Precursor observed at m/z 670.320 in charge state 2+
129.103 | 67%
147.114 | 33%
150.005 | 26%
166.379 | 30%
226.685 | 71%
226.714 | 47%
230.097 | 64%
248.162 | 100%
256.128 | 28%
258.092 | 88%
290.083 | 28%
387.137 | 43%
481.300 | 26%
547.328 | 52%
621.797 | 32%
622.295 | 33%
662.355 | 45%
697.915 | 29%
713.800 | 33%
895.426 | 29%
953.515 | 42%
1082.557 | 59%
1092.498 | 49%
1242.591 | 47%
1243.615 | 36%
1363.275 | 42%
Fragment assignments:
| m/z | ion |
|---|---|
| 147.114 | y1 +K |
| 248.162 | y2 +T |
| 547.328 | y4 +WL |
| 662.355 | y5 +D |
| 953.515 | y7 +YK |
| 1082.557 | y8 +E |
| 1242.591 | y9 +C[Carbamidomethyl] |
| 621.797 | y9^2+ |
| 258.092 | b2 +PC[Carbamidomethyl] |
| 387.137 | b3 +E |
| 1092.498 | b8 |
| 129.103 | y1-H2O |
| 230.097 | a2 |
| 290.083 | internal-C[Carbamidomethyl]E |
| 622.295 | y9^2+ 13C |
Leading candidate: PC[Carbamidomethyl]EYKDWLTK
Conf.: 99%
Mods: carbamidomethylation on C2; Chemical formula: C61H90N14O18S; Theoretical neutral mass: 1338.6278 Da; Intensity explained: 66%; Bonds covered: 7 of 9; Protein match: DNA-dependent protein kinase catalytic subunit (PRKDC, P78527); Organism: Homo sapiens; Stretches of unproven order: Y4-K5, W7-L8

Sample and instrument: The biological source of the sample is Homo sapiens. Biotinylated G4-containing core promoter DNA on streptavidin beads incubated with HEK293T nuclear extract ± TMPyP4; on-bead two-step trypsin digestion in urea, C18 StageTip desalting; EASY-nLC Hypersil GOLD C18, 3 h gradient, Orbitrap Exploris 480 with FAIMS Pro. Experimental condition: strain: HEK293T; material: nuclear extract; extract: pull-down with biotinylated G4-containing core promoter DNA; treatment: vehicle (DMSO). Digest: trypsin. Run on Orbitrap Exploris 480, fragmented with HCD.